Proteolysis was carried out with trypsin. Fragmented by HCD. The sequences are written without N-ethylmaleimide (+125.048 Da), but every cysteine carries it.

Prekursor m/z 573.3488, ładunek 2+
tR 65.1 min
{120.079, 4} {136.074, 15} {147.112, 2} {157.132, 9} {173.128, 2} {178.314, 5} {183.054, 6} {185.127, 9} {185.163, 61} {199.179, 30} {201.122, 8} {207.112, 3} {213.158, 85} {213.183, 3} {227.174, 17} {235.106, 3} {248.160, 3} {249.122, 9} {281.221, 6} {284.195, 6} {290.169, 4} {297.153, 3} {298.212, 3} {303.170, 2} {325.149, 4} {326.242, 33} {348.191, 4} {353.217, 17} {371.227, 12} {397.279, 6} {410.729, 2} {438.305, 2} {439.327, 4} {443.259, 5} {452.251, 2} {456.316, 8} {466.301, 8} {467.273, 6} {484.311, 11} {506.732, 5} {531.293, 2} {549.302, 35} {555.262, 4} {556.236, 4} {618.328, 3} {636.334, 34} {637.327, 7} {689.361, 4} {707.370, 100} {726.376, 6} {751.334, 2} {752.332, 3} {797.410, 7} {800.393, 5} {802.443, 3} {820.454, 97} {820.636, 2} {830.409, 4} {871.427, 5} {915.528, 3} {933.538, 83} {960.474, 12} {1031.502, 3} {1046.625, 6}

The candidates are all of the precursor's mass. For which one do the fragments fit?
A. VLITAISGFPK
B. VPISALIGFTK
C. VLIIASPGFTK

The peptide is VLIIASPGFTK (C). Matched fragment ions of the b and y series: 8 for A, 4 for B and 14 for C.

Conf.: 0.99
Peak assignments:
ion	m/z
imm. F	120.079
y1	147.112
internal-IA-CO	157.132
internal-IA	185.127
a2	185.163
internal-LI-CO	199.179
b2	213.158
internal-LI	227.174
y2	248.160
internal-FT	249.122
internal-IIA	298.212
b3	326.242
y8++	410.729
b4	439.327
y4	452.251
y9++	467.273
y5-H2O	531.293
y5	549.302
y6-H2O	618.328
y6	636.334
y7-H2O	689.361
y7	707.370
y8-H2O	802.443
y8	820.454
y9-H2O	915.528
y9	933.538
y10	1046.625